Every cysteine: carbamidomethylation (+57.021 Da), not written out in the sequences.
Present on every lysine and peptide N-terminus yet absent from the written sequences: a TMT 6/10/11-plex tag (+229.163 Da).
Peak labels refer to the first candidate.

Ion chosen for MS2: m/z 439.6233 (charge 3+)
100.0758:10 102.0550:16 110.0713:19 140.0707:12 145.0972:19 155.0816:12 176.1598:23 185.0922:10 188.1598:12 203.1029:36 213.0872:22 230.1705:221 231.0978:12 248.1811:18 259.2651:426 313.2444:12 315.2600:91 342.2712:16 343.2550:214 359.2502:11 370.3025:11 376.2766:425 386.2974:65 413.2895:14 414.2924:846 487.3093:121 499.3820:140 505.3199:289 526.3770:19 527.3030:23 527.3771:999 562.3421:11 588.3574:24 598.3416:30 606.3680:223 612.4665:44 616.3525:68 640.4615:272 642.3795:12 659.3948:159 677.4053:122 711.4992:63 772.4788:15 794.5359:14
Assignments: y1 +K = 376.2766, y2 +E = 505.3199, y3 +T = 606.3680, y4 +A = 677.4053, b1 +I = 343.2550, b2 +A = 414.2924, b3 +L = 527.3771, b4 +I = 640.4615, b5 +A = 711.4992, y1-NH3 = 359.2502, y2-H2O = 487.3093, y3-H2O = 588.3574, y4-H2O = 659.3948, y5-H2O = 772.4788, b6-H2O = 794.5359, a1 = 315.2600, a2 = 386.2974, a3 = 499.3820, a4 = 612.4665, int(TE-CO) = 203.1029, int(TE-H2O) = 213.0872, int(TE) = 231.0978, immonium E = 102.0550, tag ion = 230.1705
Peptide: IALIATEK [very high]
Modifications: only the fixed ones
Monoisotopic mass: 1315.8481 Da
Bond coverage: 7 of 7
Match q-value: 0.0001
Protein's organism: Bacillus subtilis
Order not fixed by the main ion series: none

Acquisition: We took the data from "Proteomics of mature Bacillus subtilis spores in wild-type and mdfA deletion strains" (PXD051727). Organism(s): Bacillus subtilis PY79. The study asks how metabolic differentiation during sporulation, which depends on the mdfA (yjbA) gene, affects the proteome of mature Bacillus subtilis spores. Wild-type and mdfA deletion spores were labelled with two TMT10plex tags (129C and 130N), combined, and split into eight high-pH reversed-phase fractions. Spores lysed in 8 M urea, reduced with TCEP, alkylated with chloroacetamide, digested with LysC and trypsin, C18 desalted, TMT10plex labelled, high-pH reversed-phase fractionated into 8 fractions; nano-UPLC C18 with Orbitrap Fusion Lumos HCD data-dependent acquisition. Recorded for this sample: strain: PY79; material: mature spores; extract: high pH reversed-phase peptide fraction; fraction: 6. Proteins were digested with trypsin.